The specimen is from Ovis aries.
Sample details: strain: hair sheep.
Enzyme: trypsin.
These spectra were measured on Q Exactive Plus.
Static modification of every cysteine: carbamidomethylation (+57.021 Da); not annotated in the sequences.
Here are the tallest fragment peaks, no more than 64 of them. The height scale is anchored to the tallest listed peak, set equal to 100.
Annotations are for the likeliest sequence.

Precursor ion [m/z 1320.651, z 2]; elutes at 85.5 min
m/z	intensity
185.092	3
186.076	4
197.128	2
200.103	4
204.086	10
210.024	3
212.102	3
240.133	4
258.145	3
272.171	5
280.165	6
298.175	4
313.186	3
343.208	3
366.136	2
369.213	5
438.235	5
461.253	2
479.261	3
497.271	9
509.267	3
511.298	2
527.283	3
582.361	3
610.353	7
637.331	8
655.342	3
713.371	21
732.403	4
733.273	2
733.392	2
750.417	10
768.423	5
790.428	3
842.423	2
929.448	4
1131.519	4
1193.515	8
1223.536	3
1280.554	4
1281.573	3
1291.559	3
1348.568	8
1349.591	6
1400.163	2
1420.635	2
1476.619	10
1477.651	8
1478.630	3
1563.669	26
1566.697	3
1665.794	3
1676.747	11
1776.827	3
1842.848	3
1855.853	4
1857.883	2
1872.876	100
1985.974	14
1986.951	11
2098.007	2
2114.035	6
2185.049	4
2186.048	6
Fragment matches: y2 +PR at 272.171; y3 +A at 343.208; y6 +PSW at 713.371; y7 +E at 842.423; y8 +S at 929.448; y10 +AM at 1131.519; y11 +C at 1291.559; y12 +G at 1348.568; y14 +GA at 1476.619; y15 +S at 1563.669; y16 +I at 1676.747; y18 +PV at 1872.876; y19 +L at 1985.974; y20 +Q at 2114.035; y21 +A at 2185.049; b6 at 527.283; b7 +Q at 655.342; b8 +L at 768.423; y18-NH3 at 1855.853; b5-H2O at 438.235; b6-H2O at 509.267; b7-H2O at 637.331; b8-H2O at 750.417; int(PS) at 185.092; int(PV) at 197.128; int(AQ) at 200.103; int(ISG-H2O) at 240.133; int(ISG) at 258.145; int(PSL-H2O) at 280.165; int(PSL) at 298.175; int(LAQ) at 313.186; int(PSLA) at 369.213; int(PSLAQ) at 497.271; int(PSLAQL) at 610.353; y21 13C at 2186.048
Potential peptides:
* GTPSLAQLPVISGAGCAMSEPSWAPR (98%)
Modified residues: only the fixed ones | Chemical formula: C114H182N32O36S2 | Explained intensity: 74% | Bonds covered: 15 of 25 | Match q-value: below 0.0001 | Species: Ovis aries | Observed mass: 2639.287 Da | Residues the ladder does not order: G1-L5, P9-V10, G13-A14, A17-M18, P21-W23, P25-R26